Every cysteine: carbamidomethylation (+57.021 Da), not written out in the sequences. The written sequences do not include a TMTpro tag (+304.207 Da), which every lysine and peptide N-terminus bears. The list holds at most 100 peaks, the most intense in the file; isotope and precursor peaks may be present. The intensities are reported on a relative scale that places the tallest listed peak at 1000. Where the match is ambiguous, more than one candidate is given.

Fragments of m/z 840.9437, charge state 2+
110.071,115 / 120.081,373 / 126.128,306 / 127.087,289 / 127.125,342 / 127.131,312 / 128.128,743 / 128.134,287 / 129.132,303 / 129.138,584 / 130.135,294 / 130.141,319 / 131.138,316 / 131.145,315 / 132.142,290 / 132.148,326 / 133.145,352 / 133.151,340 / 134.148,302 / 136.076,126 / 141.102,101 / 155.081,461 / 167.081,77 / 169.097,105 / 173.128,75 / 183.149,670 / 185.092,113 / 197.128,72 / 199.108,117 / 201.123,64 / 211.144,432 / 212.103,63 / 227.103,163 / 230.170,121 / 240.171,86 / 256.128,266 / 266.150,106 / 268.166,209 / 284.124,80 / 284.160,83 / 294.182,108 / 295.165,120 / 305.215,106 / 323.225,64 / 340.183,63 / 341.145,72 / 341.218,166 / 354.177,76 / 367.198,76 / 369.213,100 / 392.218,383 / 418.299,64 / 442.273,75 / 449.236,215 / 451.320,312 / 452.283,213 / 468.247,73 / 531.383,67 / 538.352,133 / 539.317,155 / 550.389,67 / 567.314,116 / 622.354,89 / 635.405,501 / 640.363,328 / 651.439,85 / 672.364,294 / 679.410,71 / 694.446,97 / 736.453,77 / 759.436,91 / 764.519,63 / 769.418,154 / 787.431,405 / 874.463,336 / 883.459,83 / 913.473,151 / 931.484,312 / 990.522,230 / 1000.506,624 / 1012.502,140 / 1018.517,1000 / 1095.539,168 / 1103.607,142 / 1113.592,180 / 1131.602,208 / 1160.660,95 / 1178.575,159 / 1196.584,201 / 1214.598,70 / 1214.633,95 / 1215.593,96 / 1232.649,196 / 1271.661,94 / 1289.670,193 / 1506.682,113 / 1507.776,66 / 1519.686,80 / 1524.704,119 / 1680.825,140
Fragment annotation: 295.165 = y2; 392.218 = y3; 449.236 = y4; 452.283 = b1; 539.317 = b2; 640.363 = b3; 787.431 = b4; 874.463 = b5; 931.484 = b6; 1018.517 = b7; 1131.602 = b8; 1232.649 = b9; 1289.670 = b10; 622.354 = b3-H2O; 769.418 = b4-H2O; 913.473 = b6-H2O; 1000.506 = b7-H2O; 1113.592 = b8-H2O; 1214.633 = b9-H2O; 1271.661 = b10-H2O; 759.436 = a4; 990.522 = a7; 1103.607 = a8; 256.128 = TGP internal; 268.166 = GPL internal; 369.213 = ITGP internal; 120.081 = imm F; 136.076 = imm Y; 305.215 = whole tag; 126.128 = reporter; 127.125 = reporter; 127.131 = reporter; 128.128 = reporter; 128.134 = reporter; 129.132 = reporter; 129.138 = reporter; 130.135 = reporter; 130.141 = reporter; 131.138 = reporter; 131.145 = reporter; 132.142 = reporter; 132.148 = reporter; 133.145 = reporter; 133.151 = reporter; 134.148 = reporter
Top candidate: FSTFSGSITGPLY
How sure: confident
Modified residues: only the fixed ones
Formula: C73[13C]7H118N14[15N]2O23
Mass error: -0.2 ppm
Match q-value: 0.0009
Organism: Rattus norvegicus
Measured neutral mass: 1679.873 Da

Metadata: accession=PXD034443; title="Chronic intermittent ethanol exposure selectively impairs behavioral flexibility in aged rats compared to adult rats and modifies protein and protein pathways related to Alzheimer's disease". Sampled organism(s): Rattus norvegicus. Sample conditions: material: hippocampus; time: young adult (8 weeks old at start); tmt mix: ethanol gavage and water gavage rats; fraction: 15. Cleaved with trypsin. The measurements were made on Q Exactive HF.